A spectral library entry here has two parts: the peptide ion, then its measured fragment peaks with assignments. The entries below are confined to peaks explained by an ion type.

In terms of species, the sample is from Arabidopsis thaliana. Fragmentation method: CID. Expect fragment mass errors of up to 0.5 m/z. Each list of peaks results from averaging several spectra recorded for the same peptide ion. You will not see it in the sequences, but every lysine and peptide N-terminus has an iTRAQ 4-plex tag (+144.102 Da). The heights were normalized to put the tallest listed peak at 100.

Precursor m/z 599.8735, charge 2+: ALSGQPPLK
188.14 [5] a1
216.24 [16] b1
291.25 [58] y1
329.25 [25] b2
398.34 [28] b3-H2O
399.34 [5] b3-H2O isotope
404.42 [27] y2
405.33 [6] y2 isotope
416.31 [15] b3
455.23 [17] b4-H2O
473.20 [18] b4
501.29 [100] y3
502.32 [34] y3 isotope
591.01 [76] parent-H2O++
698.49 [7] b6
708.47 [9] y5-H2O
709.52 [13] y5-NH3
726.49 [6] y5
778.37 [9] b7-NH3
779.20 [6] b7-NH3 isotope
783.50 [28] y6
784.49 [11] y6 isotope
852.63 [5] y7-H2O
870.51 [38] y7
871.49 [11] y7 isotope
908.57 [17] b8
983.65 [21] y8
Reliability: 99%

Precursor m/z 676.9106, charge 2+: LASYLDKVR
546.40 [100] y3
547.42 [29] y3 isotope
561.31 [19] b4-H2O
579.26 [10] b4
661.42 [44] y4
662.53 [18] y4 isotope
668.22 [80] parent-H2O++
756.45 [18] y5-H2O
774.50 [25] y5
775.55 [10] y5 isotope
807.46 [84] b6
808.48 [31] b6 isotope
937.55 [18] y6
1024.58 [24] y7
1025.61 [10] y7 isotope
1095.57 [37] y8
1096.57 [31] y8 isotope
1178.64 [9] b8
Reliability: 99%